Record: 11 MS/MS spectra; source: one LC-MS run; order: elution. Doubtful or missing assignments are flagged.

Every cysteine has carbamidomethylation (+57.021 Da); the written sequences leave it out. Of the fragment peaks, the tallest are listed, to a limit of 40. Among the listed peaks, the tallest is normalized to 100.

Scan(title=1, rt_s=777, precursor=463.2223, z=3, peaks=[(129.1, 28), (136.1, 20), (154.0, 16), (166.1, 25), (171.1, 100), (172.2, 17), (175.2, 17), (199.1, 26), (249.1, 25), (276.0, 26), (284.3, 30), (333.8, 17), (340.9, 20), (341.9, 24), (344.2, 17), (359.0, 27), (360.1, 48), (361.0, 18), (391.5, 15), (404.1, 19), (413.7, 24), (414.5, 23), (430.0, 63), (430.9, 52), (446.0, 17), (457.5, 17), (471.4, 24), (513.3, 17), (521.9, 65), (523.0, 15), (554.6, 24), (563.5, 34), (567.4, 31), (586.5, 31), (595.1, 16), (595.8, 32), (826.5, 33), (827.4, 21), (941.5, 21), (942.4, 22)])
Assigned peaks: a2 (171.1) | y9²⁺ (521.9) | y7 (826.5) | y10-H2O²⁺ (586.5) | y4 (567.4) | y4²⁺ (284.3) | b2 (199.1) | y8²⁺ (471.4) | y7²⁺ (413.7) | y5²⁺ (341.9) | y8 (941.5) | y7 iso1 (827.4) | imm(Y) (136.1) | y3 (404.1) | prec-H2O³⁺ (457.5) | y1 (175.2)
Rank 1: VVM(+15.99)TDGSDYKTR - 99%
From protein: 50S ribosomal protein L31 (rpmE, A0A1S1P7M3) | Organism: Methylorubrum extorquens

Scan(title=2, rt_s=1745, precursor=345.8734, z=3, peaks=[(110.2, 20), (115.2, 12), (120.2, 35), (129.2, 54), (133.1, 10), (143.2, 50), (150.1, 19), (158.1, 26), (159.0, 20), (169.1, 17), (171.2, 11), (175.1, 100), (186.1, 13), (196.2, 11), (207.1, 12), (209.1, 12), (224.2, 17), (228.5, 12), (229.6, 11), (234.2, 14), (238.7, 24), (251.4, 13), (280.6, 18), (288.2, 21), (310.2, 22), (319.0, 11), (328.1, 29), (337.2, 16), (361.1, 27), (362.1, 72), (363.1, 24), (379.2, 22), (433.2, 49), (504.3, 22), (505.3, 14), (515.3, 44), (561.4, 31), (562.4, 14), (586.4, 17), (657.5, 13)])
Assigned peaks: y1 (175.1) | b4-NH3 (433.2) | y5 (515.3) | y1-NH3 (158.1) | b3 (379.2) | y2 (288.2) | imm(H) (110.2) | b6-H2O²⁺ (280.6) | y6 (586.4) | b2-H2O (224.2) | b7-H2O²⁺ (337.2) | y7 (657.5)
Rank 1: QLHAAGLGLR - 99%

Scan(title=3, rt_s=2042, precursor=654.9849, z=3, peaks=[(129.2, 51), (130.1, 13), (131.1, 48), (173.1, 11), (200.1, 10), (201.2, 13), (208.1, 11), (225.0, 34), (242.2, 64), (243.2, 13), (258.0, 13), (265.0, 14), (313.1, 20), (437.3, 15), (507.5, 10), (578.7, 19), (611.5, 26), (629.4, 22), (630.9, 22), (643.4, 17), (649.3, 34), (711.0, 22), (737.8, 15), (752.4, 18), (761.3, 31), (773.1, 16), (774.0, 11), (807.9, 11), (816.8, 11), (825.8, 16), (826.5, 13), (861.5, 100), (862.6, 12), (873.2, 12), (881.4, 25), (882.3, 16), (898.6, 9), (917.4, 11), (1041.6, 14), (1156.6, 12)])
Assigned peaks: y17²⁺ (861.5) | b2 (242.2) | b2-NH3 (225.0) | prec-H2O³⁺ (649.3) | y15²⁺ (761.3) | y14²⁺ (711.0) | y13²⁺ (629.4) | b3 (313.1) | y12²⁺ (578.7) | y15-H2O²⁺ (752.4) | y16²⁺ (825.8) | y11 (1041.6) | y2-H2O (201.2) | b17²⁺ (873.2) | y12 (1156.6)
Rank 1: LQAETYTDGSTAAHKVAAE - 90%
From protein: Catalase (katA, A0A1S1NVM4) | Organism: Methylorubrum extorquens

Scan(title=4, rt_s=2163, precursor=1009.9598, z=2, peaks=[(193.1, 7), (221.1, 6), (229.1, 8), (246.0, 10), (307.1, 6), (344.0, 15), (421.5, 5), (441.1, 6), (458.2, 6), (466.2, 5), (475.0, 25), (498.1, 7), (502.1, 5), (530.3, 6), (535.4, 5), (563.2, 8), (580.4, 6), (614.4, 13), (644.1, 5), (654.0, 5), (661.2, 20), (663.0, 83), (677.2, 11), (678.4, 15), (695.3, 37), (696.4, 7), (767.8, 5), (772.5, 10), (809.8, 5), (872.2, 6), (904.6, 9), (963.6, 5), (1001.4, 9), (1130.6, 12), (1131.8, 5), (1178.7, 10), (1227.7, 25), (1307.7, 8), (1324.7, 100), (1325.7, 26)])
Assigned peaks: y12 (1324.7) | y12²⁺ (663.0) | b6 (695.3) | y12 iso1 (1325.7) | y11 (1227.7) | b6-NH3 (678.4) | y11²⁺ (614.4) | y10 (1130.6) | b6-H2O (677.2) | y8 (904.6) | b5-NH3 (563.2) | y12-NH3 (1307.7) | b6 iso1 (696.4) | a2 (193.1) | b5 (580.4) | b2 (221.1) | y12-H2O²⁺ (654.0) | b4 (466.2) | y10 iso1 (1131.8)
Rank 1: GYMNNDPPPELNDEASKK - 90%

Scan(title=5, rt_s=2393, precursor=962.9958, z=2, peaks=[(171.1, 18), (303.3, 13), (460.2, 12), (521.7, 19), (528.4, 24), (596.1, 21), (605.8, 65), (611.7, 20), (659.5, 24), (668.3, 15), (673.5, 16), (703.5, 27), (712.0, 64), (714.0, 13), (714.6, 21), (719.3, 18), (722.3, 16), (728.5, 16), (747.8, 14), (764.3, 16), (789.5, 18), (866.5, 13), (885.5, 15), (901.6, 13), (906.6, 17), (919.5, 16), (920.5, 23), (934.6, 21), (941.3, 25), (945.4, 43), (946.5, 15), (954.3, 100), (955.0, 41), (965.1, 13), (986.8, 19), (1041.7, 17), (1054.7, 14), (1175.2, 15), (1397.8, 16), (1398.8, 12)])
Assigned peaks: prec-H2O²⁺ (954.3) | y12²⁺ (605.8) | y14²⁺ (712.0) | prec-NH3²⁺ (955.0) | y10 (941.3) | b14 (1397.8) | b15²⁺ (747.8) | y11 (1054.7) | y3 (303.3) | b14 iso1 (1398.8)
Rank 1: NTGTEPDRLTGAAIPQAGR - 90%
From protein: DUF1775 domain-containing protein (KEC54_08050, A0AAX3WMQ2) | Organism: Methylorubrum extorquens

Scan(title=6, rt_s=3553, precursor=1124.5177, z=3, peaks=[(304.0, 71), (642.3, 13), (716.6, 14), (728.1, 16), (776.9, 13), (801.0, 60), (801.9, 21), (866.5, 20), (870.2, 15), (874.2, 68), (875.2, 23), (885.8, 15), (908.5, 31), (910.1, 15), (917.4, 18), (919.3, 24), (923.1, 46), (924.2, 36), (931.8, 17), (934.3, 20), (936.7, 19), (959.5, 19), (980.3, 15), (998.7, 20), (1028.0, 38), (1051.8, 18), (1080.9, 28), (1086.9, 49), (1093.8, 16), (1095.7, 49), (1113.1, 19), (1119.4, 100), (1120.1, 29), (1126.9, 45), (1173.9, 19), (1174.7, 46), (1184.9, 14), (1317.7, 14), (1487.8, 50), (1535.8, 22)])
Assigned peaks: y2 (304.0) | y16²⁺ (874.2) | y22²⁺ (1173.9) | y17²⁺ (931.8)
Rank 1: DREPQITADSALVNDASSTGFSQGYEGRDER - 60%

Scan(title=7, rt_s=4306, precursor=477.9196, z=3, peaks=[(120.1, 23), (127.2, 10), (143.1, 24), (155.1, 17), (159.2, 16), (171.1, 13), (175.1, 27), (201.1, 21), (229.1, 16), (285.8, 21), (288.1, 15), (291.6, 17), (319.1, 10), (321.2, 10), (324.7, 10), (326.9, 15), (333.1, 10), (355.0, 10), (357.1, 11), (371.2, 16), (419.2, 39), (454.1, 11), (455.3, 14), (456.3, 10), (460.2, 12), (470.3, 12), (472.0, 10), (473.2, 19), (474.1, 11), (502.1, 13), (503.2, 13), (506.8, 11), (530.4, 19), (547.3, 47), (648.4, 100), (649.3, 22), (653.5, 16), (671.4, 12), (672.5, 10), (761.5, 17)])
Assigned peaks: y5 (648.4) | y4 (547.3) | y3 (419.2) | y1 (175.1) | y5 iso1 (649.3) | b2 (155.1) | y6 (761.5) | y2 (288.1) | b7 (671.4) | y8²⁺ (460.2) | y5²⁺ (324.7) | a2 (127.2) | prec-H2O³⁺ (472.0)
Rank 1: GPMVQSAITQMLR - 99%

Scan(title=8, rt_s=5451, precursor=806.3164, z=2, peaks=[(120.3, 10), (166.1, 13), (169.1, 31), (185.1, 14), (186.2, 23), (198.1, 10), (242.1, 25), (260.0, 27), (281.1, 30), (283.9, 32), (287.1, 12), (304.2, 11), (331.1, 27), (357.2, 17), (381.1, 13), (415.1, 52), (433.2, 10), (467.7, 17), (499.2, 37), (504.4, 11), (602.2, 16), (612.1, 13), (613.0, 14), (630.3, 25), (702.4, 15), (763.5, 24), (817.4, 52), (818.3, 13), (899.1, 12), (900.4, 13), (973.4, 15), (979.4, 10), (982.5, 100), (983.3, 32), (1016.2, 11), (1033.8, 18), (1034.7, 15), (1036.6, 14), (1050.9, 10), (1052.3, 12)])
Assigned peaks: y11 (982.5) | b6 (499.2) | y11 iso1 (983.3) | y2 (281.1) | b3 (260.0) | b4 (331.1) | b7 (630.3) | b3-H2O (242.1) | a7 (602.2) | b2-H2O (185.1) | b7-H2O (612.1) | y1 (166.1) | imm(F) (120.3)
Rank 1: DSGAPAMPGGGGMGGMDF - 90%

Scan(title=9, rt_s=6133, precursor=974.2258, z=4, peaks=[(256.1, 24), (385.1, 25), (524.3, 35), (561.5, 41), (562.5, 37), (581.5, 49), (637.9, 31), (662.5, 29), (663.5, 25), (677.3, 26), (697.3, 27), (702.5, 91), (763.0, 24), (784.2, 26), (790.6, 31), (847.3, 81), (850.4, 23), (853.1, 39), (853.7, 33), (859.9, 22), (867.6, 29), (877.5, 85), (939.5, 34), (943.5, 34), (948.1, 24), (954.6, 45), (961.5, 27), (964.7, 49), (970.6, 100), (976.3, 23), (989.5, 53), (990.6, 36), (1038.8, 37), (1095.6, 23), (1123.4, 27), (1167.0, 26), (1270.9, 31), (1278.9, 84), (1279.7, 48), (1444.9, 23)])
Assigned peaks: y7 (877.5) | y22²⁺ (1278.9) | y4 (561.5) | y22³⁺ (853.1) | y8 (990.6) | y6 (790.6) | y5 (662.5) | b10-NH3 (1123.4) | b6 (677.3) | y25³⁺ (948.1)
Rank 1: WGQSAFDNFSVVPPGTGICHQVNLEYLSQTVWTR - 60%

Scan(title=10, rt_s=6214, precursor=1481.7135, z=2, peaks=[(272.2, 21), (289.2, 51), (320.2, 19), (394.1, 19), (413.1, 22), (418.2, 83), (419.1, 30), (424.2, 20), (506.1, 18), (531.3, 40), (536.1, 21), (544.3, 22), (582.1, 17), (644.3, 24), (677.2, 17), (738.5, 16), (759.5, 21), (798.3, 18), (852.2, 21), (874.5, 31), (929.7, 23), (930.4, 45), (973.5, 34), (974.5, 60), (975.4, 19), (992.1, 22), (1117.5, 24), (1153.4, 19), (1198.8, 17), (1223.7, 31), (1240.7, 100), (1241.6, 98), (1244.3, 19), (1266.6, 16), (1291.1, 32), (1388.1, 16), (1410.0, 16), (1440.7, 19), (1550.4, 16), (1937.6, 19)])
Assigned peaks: y11 (1240.7) | y11 iso1 (1241.6) | y3 (418.2) | y2 (289.2) | b9-H2O (930.4) | y4 (531.3) | y8 (973.5) | y7 (874.5) | y11-NH3 (1223.7) | y3 iso1 (419.1) | y5 (644.3) | b5 (544.3) | y2-NH3 (272.2) | y6 (759.5) | y13 (1440.7)
Rank 1: IAEDDFGSLGDTSTLAEPAVVDDLIENR - 90%
From protein: Acetyl-coenzyme A synthetase (acsA, A9W5V0) | Organism: Methylorubrum extorquens

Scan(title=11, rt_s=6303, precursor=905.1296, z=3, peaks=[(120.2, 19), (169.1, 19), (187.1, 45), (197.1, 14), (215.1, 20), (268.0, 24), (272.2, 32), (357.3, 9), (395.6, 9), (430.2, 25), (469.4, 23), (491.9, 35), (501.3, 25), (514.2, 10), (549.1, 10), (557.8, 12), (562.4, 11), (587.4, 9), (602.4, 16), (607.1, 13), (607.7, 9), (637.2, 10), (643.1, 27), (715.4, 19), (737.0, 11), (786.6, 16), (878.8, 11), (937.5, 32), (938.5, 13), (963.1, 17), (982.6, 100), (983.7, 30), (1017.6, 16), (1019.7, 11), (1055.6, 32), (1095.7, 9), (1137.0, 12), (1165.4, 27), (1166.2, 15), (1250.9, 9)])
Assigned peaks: a2 (187.1) | b3 (272.2) | y8 or b19²⁺ (937.5) | y22²⁺ (1165.4) | y8²⁺ (469.4) | b2 or y2-NH3 (215.1) | b11 (1017.6) | b2-H2O (197.1) | y21²⁺ (1137.0) | y19²⁺ (1019.7) | y5 (562.4) | b6-H2O (587.4) | a4 (357.3)
Rank 1: TLGLGYANIGGLLMTMGLPYDSDKGR - 90%

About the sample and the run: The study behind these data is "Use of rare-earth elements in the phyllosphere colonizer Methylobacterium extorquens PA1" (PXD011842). Organism(s): Methylorubrum extorquens PA1. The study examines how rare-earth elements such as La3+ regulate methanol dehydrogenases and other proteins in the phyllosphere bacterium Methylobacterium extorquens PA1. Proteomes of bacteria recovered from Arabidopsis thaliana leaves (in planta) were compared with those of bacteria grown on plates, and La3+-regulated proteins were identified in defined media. Peptides were produced with trypsin as the protease. For these measurements the instrument was Orbitrap Fusion and fragmentation was done by HCD. Expect fragment mass errors of up to 0.5 m/z.